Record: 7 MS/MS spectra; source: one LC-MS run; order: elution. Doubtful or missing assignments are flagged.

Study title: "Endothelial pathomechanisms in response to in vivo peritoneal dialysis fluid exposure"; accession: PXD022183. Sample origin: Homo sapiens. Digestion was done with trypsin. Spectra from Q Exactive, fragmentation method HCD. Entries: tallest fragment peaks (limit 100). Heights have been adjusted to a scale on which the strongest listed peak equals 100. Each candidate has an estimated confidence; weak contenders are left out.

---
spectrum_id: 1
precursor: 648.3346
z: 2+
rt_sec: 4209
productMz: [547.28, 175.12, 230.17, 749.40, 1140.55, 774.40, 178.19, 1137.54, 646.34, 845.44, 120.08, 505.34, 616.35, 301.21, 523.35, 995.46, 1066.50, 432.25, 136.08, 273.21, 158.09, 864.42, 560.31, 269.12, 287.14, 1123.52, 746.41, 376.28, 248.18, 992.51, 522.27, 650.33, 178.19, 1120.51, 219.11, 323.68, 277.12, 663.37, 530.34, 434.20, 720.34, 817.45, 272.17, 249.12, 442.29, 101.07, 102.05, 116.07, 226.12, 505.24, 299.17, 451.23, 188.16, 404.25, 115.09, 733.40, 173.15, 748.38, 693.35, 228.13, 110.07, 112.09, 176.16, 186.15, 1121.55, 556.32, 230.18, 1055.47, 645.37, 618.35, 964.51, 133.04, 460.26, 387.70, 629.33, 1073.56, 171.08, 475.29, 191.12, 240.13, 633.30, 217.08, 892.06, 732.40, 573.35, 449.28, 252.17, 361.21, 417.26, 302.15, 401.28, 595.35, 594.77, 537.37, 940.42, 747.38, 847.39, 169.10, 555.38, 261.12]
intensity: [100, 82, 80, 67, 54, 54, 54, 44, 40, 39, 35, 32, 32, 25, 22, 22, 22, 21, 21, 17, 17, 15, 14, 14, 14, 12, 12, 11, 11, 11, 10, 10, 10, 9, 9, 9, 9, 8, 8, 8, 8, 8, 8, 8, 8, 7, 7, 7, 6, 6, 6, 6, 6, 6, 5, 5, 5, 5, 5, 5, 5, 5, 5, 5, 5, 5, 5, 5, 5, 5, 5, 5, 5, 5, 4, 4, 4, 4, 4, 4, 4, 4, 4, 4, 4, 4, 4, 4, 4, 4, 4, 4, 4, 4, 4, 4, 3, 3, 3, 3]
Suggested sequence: (tmt)-AMDVQAFER, 99%
Precursor mass error: +0.3 ppm
Bonds covered: 8 of 8
Taxon: Homo sapiens
Observed mass: 1294.655 Da
Order taken from the database: none
Ion assignments: imm(Q) (101.07); imm(E) (102.05); imm(R-NH3) (112.09); imm(F) (120.08); y1-NH3 (158.09); y1 (175.12); internal-AF-CO (191.12); internal-AF (219.11); internal-VQ (228.13); tag ion (230.17); internal-FE-CO (249.12); a1 (273.21); internal-FE (277.12); y2-NH3 (287.14); internal-VQA (299.17); b1 (301.21); a2 (404.25); b2 (432.25); y3-NH3 (434.20); y3 (451.23); y4-NH3 (505.24); y4 (522.27); b3 (547.28); a4 (618.35); y5-NH3 (633.30); b4 (646.34); y5 (650.33); a5 (746.41); y6 (749.40); b5 (774.40); a6 (817.45); b6 (845.44); y7-NH3 (847.39); y7 (864.42); a7 (964.51); b7 (992.51); y8 (995.46); b8 (1121.55)

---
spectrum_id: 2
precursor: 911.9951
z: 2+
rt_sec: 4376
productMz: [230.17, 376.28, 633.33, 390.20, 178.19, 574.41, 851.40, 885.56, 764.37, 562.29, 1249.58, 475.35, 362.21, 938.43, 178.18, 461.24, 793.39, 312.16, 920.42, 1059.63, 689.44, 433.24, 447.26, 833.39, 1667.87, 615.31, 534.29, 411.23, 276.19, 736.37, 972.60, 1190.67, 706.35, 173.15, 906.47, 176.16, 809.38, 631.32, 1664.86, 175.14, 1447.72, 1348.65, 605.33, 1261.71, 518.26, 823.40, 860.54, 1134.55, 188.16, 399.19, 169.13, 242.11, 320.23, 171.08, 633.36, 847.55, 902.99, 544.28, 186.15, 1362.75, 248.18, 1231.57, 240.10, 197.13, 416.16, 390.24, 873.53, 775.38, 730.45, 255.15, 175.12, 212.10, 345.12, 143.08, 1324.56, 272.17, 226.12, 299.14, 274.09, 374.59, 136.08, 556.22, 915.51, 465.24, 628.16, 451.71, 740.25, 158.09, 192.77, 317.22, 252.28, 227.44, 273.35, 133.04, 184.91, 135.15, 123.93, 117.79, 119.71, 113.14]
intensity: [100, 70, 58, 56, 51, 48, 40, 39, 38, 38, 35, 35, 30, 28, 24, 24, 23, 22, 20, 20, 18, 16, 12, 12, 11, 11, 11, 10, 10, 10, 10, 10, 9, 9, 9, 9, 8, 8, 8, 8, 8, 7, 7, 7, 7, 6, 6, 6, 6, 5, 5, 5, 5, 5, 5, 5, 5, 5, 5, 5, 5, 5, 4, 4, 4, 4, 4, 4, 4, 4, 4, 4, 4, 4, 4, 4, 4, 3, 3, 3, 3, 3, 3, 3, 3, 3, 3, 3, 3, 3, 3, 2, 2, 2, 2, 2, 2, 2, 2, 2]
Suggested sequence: (tmt)-C(cam)ATAMSSPVDVVK(tmt), 99%
Precursor mass error: +1.2 ppm
Bonds covered: 11 of 12
Taxon: Homo sapiens
Observed mass: 1821.976 Da
Order taken from the database: P8-V9
Ion assignments: imm(C(cam)) (133.04); internal-PV-CO (169.13); internal-PV (197.13); tag ion (230.17); internal-PVD (312.16); a1 (362.21); y1 (376.28); b1 (390.20); internal-SPVD (399.19); internal-PVDV (411.23); a2 (433.24); b2 (461.24); y2 (475.35); a3 (534.29); b3-H2O (544.28); b3 (562.29); y3 (574.41); a4 (605.33); b4-H2O (615.31); b4 (633.33); y4 (689.44); a5 (736.37); b5 (764.37); a6 (823.40); b6-H2O (833.39); b6 (851.40); y6 (885.56); precursor-H2O++ (902.99); b7-H2O (920.42); b7 (938.43); y7 (972.60); y8 (1059.63); b9 (1134.55); y9 (1190.67); b10-H2O (1231.57); b10 (1249.58); y10 (1261.71); b11 (1348.65); y11 (1362.75); b12 (1447.72)

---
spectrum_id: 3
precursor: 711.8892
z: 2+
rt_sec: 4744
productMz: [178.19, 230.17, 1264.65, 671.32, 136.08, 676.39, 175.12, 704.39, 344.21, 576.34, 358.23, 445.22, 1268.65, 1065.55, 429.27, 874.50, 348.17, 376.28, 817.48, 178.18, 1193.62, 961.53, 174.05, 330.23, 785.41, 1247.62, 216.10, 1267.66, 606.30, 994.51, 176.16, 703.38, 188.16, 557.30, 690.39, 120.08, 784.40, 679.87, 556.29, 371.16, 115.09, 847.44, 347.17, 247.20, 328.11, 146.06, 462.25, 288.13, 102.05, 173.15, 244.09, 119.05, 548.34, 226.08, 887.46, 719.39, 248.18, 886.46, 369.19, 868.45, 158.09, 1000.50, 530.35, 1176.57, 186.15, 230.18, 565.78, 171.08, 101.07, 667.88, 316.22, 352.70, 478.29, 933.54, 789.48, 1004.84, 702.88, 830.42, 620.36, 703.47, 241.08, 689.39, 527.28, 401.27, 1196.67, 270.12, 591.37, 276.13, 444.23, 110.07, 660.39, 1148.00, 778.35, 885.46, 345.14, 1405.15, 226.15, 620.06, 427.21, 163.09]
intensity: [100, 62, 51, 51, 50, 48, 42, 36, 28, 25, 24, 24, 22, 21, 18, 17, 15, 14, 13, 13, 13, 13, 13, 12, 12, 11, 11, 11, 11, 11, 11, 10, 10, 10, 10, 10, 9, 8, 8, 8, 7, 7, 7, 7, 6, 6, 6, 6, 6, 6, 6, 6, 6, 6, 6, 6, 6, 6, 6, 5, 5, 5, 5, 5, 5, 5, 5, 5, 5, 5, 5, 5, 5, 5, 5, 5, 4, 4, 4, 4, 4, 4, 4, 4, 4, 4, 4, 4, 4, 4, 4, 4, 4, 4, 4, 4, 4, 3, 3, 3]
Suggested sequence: (tmt)-QAFQIGSPW(kyn)R, 90%
Precursor mass error: +1.4 ppm
Bonds covered: 8 of 9
Taxon: Homo sapiens
Observed mass: 1421.764 Da
Order taken from the database: P8-W9
Ion assignments: imm(Q) (101.07); imm(F) (120.08); y1-NH3 (158.09); y1 (175.12); tag ion (230.17); a1 (330.23); internal-AFQ (347.17); y2-NH3 (348.17); b1 (358.23); a2 (401.27); b2 (429.27); y3-H2O (444.23); y3-NH3 (445.22); y3 (462.25); a3 (548.34); b3 (576.34); y5 (606.30); a4 (676.39); precursor-H2O++ (702.88); precursor-NH3++ (703.38); b4 (704.39); y6 (719.39); a5 (789.48); b5 (817.48); y7-NH3 (830.42); y7 (847.44); b6 (874.50); a7 (933.54); b7 (961.53); y8 (994.51); y9 (1065.55)

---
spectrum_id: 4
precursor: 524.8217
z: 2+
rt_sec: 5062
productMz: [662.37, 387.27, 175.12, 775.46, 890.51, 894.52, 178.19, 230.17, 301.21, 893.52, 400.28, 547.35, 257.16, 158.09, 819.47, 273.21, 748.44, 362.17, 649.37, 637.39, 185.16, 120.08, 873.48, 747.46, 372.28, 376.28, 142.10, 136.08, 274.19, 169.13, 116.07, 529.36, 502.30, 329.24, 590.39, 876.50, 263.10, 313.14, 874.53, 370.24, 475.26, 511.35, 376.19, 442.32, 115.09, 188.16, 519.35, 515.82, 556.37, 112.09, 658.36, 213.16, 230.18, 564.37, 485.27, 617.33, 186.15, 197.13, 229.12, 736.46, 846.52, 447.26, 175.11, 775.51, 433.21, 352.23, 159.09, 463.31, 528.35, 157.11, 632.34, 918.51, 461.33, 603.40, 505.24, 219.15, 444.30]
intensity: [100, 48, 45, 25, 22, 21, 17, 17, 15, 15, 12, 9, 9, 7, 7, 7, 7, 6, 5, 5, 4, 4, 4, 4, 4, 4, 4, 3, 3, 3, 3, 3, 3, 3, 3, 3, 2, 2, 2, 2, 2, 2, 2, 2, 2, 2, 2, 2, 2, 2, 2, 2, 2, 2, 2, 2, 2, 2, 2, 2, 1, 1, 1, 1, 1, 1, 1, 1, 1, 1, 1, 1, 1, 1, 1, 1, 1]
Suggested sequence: (tmt)-AVFDIVR, 99%
Precursor mass error: +0.8 ppm
Bonds covered: 6 of 6
Taxon: Homo sapiens
Observed mass: 1047.629 Da
Order taken from the database: none
Ion assignments: imm(R-NH3) (112.09); imm(F) (120.08); y1-H2O (157.11); y1-NH3 (158.09); y1 (175.12); internal-IV-CO (185.16); internal-IV (213.16); internal-DI (229.12); tag ion (230.17); y2-NH3 (257.16); internal-FD (263.10); a1 (273.21); y2 (274.19); b1 (301.21); internal-VFD (362.17); y3-NH3 (370.24); a2 (372.28); internal-FDI (376.19); y3 (387.27); b2 (400.28); internal-VFDI (475.26); y4-NH3 (485.27); y4 (502.30); precursor-H2O++ (515.82); a3 (519.35); b3 (547.35); y5-NH3 (632.34); y5 (649.37); b4 (662.37); a5 (747.46); y6 (748.44); b5 (775.46); a6 (846.52); b6 (874.53)

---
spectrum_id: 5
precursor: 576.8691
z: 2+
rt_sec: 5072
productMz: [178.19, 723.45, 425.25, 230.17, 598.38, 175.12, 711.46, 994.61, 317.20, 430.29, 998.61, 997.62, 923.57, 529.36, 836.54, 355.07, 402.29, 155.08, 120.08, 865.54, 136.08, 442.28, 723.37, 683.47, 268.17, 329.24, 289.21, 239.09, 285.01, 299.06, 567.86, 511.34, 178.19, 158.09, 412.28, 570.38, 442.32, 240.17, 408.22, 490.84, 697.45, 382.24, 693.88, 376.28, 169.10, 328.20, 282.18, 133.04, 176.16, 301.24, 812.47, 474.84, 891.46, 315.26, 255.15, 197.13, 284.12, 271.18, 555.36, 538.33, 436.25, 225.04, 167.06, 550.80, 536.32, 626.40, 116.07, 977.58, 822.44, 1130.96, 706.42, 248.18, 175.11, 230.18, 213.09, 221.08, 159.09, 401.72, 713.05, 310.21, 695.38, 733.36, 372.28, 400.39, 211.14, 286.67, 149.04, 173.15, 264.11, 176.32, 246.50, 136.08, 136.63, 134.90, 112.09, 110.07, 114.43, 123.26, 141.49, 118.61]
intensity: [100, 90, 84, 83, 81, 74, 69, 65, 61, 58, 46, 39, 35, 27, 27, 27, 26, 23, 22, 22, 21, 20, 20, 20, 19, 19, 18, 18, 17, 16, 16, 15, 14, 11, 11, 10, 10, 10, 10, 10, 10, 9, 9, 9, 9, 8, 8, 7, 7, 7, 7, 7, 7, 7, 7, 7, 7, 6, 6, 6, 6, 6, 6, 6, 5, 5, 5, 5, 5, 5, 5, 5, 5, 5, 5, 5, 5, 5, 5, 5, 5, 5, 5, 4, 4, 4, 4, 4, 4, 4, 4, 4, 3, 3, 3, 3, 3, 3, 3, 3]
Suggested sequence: (tmt)-SLPALPGIR, 99%
Precursor mass error: +0.6 ppm
Bonds covered: 7 of 8
Observed mass: 1151.724 Da
Order taken from the database: P6-G7
Ion assignments: imm(R-NH3) (112.09); internal-PG (155.08); y1-NH3 (158.09); internal-PA (169.10); y1 (175.12); internal-LP (211.14); tag ion (230.17); internal-LPG (268.17); y2-NH3 (271.18); internal-LPA (282.18); a1 (289.21); b1 (317.20); y3-NH3 (328.20); a2 (402.29); b2-H2O (412.28); y4-NH3 (425.25); b2 (430.29); internal-PALPG (436.25); y4 (442.28); y5-NH3 (538.33); y5 (555.36); precursor-H2O++ (567.86); a4 (570.38); b4 (598.38); y6 (626.40); a5 (683.47); y7-NH3 (706.42); b5 (711.46); y7 (723.45); y8 (836.54); b7 (865.54)

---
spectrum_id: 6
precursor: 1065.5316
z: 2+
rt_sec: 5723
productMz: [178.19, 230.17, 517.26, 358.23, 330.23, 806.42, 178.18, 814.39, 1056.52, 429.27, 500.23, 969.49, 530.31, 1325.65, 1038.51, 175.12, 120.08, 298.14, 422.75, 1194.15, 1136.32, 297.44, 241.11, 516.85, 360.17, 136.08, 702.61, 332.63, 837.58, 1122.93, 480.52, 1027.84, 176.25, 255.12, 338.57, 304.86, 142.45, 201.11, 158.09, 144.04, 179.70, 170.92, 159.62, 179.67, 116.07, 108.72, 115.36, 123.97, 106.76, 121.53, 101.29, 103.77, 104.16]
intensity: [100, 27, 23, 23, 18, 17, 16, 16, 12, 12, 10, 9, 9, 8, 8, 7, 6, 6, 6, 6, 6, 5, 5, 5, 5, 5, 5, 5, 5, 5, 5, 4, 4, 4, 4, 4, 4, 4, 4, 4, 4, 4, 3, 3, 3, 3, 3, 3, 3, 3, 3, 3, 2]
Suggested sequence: (tmt)-QATFEYSFIPAEPMGGR, 99%
Precursor mass error: +1.5 ppm
Bonds covered: 9 of 16
Taxon: Homo sapiens
Observed mass: 2129.049 Da
Order taken from the database: F4-E5, F8-I9, P10-E12, P13-G16
Ion assignments: imm(F) (120.08); imm(Y) (136.08); y1-NH3 (158.09); y1 (175.12); tag ion (230.17); internal-PAE (298.14); a1 (330.23); b1 (358.23); b2 (429.27); y5-NH3 (500.23); y5 (517.26); b3 (530.31); b5 (806.42); y8 (814.39); b6 (969.49); b7-H2O (1038.51); b7 (1056.52)

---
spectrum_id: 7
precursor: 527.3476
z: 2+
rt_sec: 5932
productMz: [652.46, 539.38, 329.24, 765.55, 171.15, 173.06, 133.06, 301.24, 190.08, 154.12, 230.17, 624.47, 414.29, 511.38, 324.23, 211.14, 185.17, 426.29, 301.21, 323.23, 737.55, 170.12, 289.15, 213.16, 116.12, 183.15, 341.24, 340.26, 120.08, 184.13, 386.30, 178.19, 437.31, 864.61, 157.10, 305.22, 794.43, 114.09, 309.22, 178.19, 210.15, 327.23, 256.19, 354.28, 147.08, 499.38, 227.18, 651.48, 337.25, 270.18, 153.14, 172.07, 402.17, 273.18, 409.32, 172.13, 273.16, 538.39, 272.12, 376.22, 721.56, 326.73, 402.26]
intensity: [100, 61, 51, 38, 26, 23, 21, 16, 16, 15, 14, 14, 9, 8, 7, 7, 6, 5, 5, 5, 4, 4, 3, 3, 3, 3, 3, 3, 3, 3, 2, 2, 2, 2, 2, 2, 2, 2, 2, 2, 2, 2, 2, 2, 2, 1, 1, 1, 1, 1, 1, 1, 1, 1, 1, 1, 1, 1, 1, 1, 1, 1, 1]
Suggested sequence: unidentified
Observed mass: 1052.681 Da